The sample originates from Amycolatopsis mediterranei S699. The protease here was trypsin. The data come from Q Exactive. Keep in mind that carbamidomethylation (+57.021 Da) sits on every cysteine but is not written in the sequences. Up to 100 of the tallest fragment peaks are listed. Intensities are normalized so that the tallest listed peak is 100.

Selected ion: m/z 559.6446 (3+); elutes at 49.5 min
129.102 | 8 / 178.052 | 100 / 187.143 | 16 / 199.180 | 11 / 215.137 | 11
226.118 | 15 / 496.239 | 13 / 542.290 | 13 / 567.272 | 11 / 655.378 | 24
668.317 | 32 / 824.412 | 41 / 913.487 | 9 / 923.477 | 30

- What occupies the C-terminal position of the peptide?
  Lysine, written K.

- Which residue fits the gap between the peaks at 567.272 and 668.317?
  For a gap of 101.045, the match is threonine (T), with residue mass 101.048.

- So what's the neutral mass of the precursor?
  1675.912 Da. Working: subtract the proton mass 1.00728 from the m/z, then multiply by 3.

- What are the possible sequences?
  TLVNNLVVGVTAGYEK
Match confidence: 99%
Competing matches: none

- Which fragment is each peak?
  y8 at 824.41 | y6 at 668.32 | y9 at 923.48 | b6 at 655.38 | a2 at 187.14 | y4 at 496.24 | b5 at 542.29 | y5 at 567.27 | b2 at 215.14 | y1-H2O at 129.10